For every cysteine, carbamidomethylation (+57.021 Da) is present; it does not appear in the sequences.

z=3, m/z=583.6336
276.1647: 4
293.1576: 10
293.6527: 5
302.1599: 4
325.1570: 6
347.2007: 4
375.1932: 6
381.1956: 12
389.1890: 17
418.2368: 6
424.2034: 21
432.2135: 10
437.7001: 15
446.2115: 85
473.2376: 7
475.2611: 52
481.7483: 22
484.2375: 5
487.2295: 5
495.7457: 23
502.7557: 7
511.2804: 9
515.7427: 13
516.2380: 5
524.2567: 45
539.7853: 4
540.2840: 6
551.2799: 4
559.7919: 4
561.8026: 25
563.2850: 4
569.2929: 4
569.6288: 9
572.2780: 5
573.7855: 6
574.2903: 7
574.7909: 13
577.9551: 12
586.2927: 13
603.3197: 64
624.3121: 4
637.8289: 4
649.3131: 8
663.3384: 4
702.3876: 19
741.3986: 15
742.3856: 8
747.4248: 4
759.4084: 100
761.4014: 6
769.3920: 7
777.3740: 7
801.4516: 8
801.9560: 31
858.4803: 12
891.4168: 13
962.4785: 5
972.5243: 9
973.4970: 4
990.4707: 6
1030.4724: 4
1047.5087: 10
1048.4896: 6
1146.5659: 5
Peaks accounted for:
ion	m/z
y2 +TR	276.1647
y3 +A	347.2007
y4 +A	418.2368
y5 +G	475.2611
y6 +Q	603.3197
y6 2+	302.1599
y7 +V	702.3876
y8 +G	759.4084
y9 +V	858.4803
y10 +N	972.5243
y13 2+ +PQQ	663.3384
y14 2+ +R	741.3986
y15 3+ +H	540.2840
b3 +[Carbamyl]-SHR	424.2034
b5 +PQ	649.3131
b5 2+	325.1570
b6 +Q	777.3740
b6 2+	389.1890
b7 +N	891.4168
b7 2+	446.2115
b8 +V	990.4707
b8 2+	495.7457
b9 +G	1047.5087
b9 2+	524.2567
b10 +V	1146.5659
b10 2+	573.7855
b11 2+ +Q	637.8289
y6-NH3	586.2927
y6-H2O 2+	293.1576
y6-NH3 2+	293.6527
y8-NH3	742.3856
b7-NH3 2+	437.7001
b8-NH3 2+	487.2295
b9-NH3	1030.4724
b9-NH3 2+	515.7427
p-NH3 3+	577.9551
internal PQQNVG	624.3121
b10 2+ M+1	574.2903
Interpretation: [Carbamyl]-SHRPQQNVGVQGAATR 0.99
Modified residues: carbamylation on the N-terminus
Precursor error: -2.1 ppm
Explained intensity: 74%
Protein: Zinc finger protein 217 (ZNF217, O75362)
Taxon: Homo sapiens
Residues whose order the peaks leave open: P4-Q5, T15-R16

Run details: The sample is from Homo sapiens. The sample: strain: BT-474; material: cultured breast cancer cells; extract: full proteome, hydrophilic strong anion exchange fractionation; fraction: 1. Enzymatic digestion was performed using trypsin. The data were collected using HCD fragmentation.